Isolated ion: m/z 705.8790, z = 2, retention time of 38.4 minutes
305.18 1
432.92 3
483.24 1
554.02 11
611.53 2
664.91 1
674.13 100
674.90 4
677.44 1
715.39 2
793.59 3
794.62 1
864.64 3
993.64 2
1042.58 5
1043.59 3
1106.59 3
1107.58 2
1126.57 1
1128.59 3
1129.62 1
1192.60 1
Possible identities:
  [Acetyl]-M[Oxidation]DLEAVSK[iTRAQ8plex]R	fairly confident, 90%
Formula: C52[13C]7H103N16[15N]O20S
Precursor mass error: -4.0 ppm
Bond coverage: 3 of 8
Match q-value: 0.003
Residues the ladder does not order: M1-D2, L3-E4, V6-R9
Assigned peaks: y4 at 793.59, y5 at 864.64, y5++ at 432.92, y7 at 1106.59, y7++ at 554.02, b2 at 305.18, y4 iso1 at 794.62, y7 iso1 at 1107.58

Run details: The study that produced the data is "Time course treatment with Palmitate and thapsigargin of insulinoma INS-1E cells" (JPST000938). Derived from Rattus rattus. Experimental condition: material: INS-1E insulinoma cells; strain: INS-1E. Enzyme used for proteolysis: trypsin. The peptide ions were fragmented by CID; the mass spectrometer was LTQ Orbitrap Velos. MS2 resolution: low (0.5 m/z tolerance).